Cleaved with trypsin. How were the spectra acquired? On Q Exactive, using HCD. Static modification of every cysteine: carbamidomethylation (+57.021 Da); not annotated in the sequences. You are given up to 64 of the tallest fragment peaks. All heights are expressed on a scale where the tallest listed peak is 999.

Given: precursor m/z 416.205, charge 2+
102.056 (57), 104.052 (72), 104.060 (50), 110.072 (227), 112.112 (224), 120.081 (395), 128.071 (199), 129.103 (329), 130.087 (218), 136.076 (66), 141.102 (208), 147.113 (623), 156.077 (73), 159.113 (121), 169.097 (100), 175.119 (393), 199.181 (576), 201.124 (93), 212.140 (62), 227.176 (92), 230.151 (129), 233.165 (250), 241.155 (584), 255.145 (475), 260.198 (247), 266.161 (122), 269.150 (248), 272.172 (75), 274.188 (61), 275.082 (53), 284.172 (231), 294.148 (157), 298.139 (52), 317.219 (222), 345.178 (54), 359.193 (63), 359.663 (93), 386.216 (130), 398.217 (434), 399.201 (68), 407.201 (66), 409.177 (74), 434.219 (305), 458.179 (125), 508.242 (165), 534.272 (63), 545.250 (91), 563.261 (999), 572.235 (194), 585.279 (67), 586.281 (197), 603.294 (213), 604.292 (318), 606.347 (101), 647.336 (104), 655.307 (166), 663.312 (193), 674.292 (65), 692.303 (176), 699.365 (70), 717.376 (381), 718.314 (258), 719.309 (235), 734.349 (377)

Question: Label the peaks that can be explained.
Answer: 147.11 y1 | 260.20 y2 | 534.27 y4 | 663.31 y5 | 734.35 y6 | 169.10 b2 | 298.14 b3 | 129.10 y1-H2O | 130.09 y1-NH3 | 141.10 a2 | 407.20 parent-H2O^2 | 102.06 immonium E

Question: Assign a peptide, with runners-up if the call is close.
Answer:
1) PAECNIK [99%]

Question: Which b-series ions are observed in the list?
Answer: b2 and b3.

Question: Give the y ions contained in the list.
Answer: y1, y2, y4, y5 and y6.

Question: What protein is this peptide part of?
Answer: Kinesin-1 heavy chain (Kif5b, Q61768, Mus musculus), residues 4 to 10 (not unique: other genes encoding it, 6).

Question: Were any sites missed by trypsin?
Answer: No missed cleavages.